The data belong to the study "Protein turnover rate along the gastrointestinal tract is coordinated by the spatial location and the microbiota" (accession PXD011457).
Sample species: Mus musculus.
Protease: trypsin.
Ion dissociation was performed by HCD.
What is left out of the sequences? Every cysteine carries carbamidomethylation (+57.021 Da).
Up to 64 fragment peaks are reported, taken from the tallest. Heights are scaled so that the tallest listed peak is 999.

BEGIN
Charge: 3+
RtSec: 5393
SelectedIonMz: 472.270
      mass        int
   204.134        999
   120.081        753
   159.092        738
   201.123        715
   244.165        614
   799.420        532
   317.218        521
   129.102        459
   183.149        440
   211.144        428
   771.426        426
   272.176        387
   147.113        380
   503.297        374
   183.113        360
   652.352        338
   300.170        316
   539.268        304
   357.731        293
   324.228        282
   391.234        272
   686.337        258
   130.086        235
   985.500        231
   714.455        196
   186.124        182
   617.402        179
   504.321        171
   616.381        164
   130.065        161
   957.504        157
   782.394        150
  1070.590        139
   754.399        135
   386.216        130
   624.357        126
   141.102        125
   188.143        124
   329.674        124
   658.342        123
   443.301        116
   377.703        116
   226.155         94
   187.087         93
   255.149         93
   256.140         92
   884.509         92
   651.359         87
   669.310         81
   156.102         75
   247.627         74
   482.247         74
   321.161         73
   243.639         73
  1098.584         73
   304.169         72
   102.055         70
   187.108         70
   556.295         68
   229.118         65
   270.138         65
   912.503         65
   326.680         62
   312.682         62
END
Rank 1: LPRNNGFIWIGK
Estimated confidence: very strong
Chemical formula: C67H103N19O15
Theoretical neutral mass: 1413.7881 Da
Matched intensity: 62%
Bonds covered: 8 of 11
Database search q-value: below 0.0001
Protein match: Scinderin (Scin, Q60604)
Location: 545-556
Peak identities: 120.081 imm F, 129.102 y1-H2O, 130.086 y1-NH3, 147.113 y1, 159.092 imm W, 183.149 a2, 186.124 y2-H2O, 187.108 y2-NH3, 204.134 y2, 211.144 b2, 243.639 y4-NH3²⁺, 272.176 internal IW-CO, 300.170 internal IW, 317.218 y3, 326.680 b6²⁺, 482.247 internal PRNN, 503.297 y4, 539.268 internal PRNNG, 616.381 y5, 624.357 a6, 651.359 y11²⁺, 652.352 b6, 686.337 internal PRNNGF, 771.426 a7, 782.394 b7-NH3, 799.420 b7, 884.509 a8, 912.503 b8, 1070.590 a9, 1098.584 b9